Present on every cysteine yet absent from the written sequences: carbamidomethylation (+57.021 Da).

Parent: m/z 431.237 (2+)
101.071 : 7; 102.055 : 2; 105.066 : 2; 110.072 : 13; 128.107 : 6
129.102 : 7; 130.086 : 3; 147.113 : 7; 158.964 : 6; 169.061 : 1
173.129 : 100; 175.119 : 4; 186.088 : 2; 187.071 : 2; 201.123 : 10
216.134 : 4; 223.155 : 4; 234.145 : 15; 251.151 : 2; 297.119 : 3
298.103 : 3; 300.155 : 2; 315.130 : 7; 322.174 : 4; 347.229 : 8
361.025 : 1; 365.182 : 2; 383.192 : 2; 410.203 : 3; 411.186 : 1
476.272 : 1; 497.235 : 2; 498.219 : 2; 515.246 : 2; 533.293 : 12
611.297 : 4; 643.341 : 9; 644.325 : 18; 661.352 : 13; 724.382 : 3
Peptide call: SIQGELSK - 0.99
Mods: none
Chemical formula: C36H64N10O14
Calculated monoisotopic mass: 860.4603 Da
Bond coverage: 6 of 7
Termini: one end was not made by the enzyme
Order not fixed by the main ion series: S1-I2
Annotated peaks:
Q immonium 101.071
E immonium 102.055
y1-H2O 129.102
y1-NH3 130.086
y1 147.113
internal GE-H2O 169.061
a2 173.129
internal QG 186.088
internal GE 187.071
b2 201.123
y2-H2O 216.134
y2 234.145
internal QGE-H2O 297.119
internal GEL 300.155
internal QGE 315.130
y6-H2O(2+) 322.174
y3 347.229
y4 476.272
b5-H2O 497.235
b5-NH3 498.219
b5 515.246
y5 533.293
y6-H2O 643.341
y6-NH3 644.325
y6 661.352

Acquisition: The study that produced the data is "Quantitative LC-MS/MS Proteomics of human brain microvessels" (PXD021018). Organism: Homo sapiens. Recorded for this sample: material: brain microvessels; extract: tryptic peptides (FASP). Protein digestion was performed with trypsin. For these measurements the instrument was Q Exactive HF and fragmentation was done by HCD.